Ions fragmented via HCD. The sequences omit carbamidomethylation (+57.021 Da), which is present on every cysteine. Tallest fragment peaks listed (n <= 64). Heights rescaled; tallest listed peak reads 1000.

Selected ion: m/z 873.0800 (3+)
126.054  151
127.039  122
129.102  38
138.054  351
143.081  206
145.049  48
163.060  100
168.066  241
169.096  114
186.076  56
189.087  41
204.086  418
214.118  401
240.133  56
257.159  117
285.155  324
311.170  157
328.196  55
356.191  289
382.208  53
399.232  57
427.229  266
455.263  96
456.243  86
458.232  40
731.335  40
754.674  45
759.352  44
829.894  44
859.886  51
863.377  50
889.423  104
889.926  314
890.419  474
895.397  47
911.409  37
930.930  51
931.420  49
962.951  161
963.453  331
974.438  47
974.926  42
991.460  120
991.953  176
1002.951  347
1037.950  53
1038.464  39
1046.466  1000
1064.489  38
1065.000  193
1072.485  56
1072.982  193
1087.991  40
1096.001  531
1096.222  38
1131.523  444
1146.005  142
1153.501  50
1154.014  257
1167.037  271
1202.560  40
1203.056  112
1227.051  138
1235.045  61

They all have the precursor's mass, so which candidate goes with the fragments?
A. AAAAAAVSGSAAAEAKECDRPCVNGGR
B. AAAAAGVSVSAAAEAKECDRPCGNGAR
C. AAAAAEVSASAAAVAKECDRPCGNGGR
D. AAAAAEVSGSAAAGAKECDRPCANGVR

Candidate A.

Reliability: 99%
What each peak is: 143.081: b2, 214.118: b3, 257.159: a4, 285.155: b4, 328.196: a5, 356.191: b5, 399.232: a6, 427.229: b6, 458.232: y8^2, 759.352: y7, 859.886: y15^2, 895.397: y16^2, 930.930: y17^2, 974.438: y18^2, 1002.951: y19^2, 1037.950: y20-NH3^2, 1046.466: y20^2, 1096.001: y21^2, 1131.523: y22^2, 1167.037: y23^2, 1202.560: y24^2, 1203.056: y24^2 isotope